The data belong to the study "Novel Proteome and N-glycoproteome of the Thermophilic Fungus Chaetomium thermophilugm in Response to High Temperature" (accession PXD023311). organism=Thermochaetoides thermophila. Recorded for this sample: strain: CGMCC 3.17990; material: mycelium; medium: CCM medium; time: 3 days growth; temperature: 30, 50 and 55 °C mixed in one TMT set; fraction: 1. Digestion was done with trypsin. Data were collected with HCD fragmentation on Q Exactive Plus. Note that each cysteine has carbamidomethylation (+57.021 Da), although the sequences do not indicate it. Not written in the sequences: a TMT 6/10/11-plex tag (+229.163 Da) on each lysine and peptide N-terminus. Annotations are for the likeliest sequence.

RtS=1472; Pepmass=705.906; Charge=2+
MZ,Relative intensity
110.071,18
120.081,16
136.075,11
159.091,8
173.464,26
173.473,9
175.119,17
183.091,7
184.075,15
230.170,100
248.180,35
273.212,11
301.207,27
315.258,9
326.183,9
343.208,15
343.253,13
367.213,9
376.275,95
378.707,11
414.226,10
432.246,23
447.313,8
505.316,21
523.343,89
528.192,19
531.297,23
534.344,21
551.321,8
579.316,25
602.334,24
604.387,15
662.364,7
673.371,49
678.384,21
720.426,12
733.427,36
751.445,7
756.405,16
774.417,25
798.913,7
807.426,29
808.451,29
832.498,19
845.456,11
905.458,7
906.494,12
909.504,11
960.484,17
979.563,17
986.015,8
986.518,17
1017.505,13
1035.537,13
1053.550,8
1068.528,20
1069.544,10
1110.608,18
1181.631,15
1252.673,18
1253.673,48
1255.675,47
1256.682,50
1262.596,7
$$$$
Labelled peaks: intact tag (230.170), y1 (376.275), y4 (733.427), b5 (807.426), b1 (301.207), b3 (579.316), b2 (432.246), y2 (505.316), b4 (678.384), y5 (832.498), y7 (1110.608), y6 (979.563), imm(F) (120.081), y3 (604.387), b7 (1035.537), b6 (906.494), a1 (273.212), a3 (551.321)
Suggested sequence: AMFVEVEK (prob. 99%)
PTMs: only the fixed ones
Formula: C59[13C]8H109N11[15N]2O17S
Theoretical neutral mass: 1409.7994 Da
Share of listed intensity explained: 37%
Backbone bonds with an ion: 7 of 7
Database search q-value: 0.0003
Protein match: Bromo domain-containing protein (CTHT_0015200, G0S1X6)
Location: 1084-1091